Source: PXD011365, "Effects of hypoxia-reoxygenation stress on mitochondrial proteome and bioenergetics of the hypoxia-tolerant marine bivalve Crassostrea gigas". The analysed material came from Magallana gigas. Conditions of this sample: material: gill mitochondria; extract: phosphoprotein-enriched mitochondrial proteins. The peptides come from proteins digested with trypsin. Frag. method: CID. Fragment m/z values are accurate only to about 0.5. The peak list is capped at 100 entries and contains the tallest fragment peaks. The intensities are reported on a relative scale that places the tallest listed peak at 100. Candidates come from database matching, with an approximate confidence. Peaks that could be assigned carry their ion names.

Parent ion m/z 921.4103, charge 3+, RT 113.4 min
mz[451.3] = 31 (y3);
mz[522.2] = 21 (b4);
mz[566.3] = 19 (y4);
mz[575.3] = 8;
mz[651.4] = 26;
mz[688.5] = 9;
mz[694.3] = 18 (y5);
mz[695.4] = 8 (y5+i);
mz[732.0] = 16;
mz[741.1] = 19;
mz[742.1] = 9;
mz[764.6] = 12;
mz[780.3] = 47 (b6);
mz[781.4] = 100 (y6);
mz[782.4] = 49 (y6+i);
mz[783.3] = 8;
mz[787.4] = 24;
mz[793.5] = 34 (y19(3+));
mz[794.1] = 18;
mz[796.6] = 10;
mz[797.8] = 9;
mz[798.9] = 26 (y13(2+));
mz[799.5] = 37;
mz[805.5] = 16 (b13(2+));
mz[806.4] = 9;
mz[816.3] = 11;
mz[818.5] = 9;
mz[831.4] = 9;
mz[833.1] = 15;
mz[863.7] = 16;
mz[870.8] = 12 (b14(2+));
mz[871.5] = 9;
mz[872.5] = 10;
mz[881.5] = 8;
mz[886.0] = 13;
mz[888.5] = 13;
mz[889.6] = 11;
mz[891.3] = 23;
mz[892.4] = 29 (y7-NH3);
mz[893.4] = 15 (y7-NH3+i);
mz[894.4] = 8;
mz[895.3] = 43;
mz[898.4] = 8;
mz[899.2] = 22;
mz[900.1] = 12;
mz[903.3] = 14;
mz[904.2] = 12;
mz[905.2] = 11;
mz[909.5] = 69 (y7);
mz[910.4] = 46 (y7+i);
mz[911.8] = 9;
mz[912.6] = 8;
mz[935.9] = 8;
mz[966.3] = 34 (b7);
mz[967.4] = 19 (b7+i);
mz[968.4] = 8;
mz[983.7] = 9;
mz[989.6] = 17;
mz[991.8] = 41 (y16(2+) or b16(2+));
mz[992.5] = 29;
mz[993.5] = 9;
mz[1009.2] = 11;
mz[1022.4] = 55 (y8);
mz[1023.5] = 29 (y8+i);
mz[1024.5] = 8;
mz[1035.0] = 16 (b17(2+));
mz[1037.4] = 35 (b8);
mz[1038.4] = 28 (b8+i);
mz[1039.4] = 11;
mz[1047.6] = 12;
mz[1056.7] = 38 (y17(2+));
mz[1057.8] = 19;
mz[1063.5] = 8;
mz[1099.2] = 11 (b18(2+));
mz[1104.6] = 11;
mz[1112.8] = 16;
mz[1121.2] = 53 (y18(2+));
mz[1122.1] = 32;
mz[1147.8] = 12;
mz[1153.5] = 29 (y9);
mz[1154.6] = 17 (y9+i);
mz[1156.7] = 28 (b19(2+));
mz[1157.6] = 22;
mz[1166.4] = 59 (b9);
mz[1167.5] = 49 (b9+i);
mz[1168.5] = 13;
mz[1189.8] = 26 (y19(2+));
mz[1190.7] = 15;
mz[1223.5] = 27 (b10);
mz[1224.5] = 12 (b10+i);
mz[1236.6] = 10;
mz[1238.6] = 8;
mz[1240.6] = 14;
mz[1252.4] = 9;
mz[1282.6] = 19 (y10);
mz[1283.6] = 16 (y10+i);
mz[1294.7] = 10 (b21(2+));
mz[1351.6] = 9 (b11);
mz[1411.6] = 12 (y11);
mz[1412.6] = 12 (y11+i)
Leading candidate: C(pyrocam)QIHEEWAEGKEEMLQSQDYLR (likely, 70%)
Measured neutral mass: 2761.209 Da